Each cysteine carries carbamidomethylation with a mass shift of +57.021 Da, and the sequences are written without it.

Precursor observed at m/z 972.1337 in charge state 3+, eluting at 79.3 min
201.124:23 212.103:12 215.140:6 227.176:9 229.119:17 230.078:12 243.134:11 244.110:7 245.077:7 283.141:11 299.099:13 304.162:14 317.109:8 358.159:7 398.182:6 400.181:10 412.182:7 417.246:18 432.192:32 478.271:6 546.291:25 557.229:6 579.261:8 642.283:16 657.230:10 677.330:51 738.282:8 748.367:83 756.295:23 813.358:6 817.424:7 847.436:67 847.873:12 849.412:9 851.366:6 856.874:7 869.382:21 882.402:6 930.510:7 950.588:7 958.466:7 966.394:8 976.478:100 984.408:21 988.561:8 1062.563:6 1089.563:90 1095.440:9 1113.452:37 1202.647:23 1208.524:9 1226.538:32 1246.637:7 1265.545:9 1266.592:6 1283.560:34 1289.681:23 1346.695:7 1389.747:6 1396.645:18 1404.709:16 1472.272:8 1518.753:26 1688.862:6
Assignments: int(SL) (201.124) | int(EL-CO) (215.140) | int(LL) (227.176) | int(EV) (229.119) | int(ND) (230.078) | int(EL) (243.134) | int(DE) (245.077) | int(NDS-H2O) (299.099) | y2 (304.162) | int(NDS) (317.109) | int(LDE) (358.159) | int(GLND) (400.181) | y3 (417.246) | y4 (546.291) | b9²⁺ (557.229) | b11²⁺ (642.283) | b5 (657.230) | y5 (677.330) | b6-H2O (738.282) | y6 (748.367) | b6 (756.295) | b14²⁺ (813.358) | y7 (847.436) | b15-H2O²⁺ (847.873) | b7-H2O (851.366) | b15²⁺ (856.874) | b7 (869.382) | y8-H2O (958.466) | b8-H2O (966.394) | y8 (976.478) | b8 (984.408) | y9 (1089.563) | b9-H2O (1095.440) | b9 (1113.452) | y10 (1202.647) | b10-H2O (1208.524) | b10 (1226.538) | b11-H2O (1265.545) | b11 (1283.560) | y11 (1289.681) | b12 (1396.645) | y12 (1404.709) | y13 (1518.753) | y15 (1688.862)
Proposed peptides:
1. ETCHEVLDELGLNDSLLEVAMELER | 99%
Modifications: only the fixed ones; Formula: C122H200N32O46S2; Monoisotopic mass: 2913.3736 Da; Matched intensity: 85%; Bonds covered: 19 of 24; Source protein: Citrate synthase (GPY51_02795, A0A6L9JJ64); Position in protein: 321-345; Measured neutral mass: 2913.379 Da

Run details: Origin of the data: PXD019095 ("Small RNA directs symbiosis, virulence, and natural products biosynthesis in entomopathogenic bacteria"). The biological source of the sample is Photorhabdus laumondii. The peptides result from digestion with trypsin. Analysis was carried out on Q Exactive.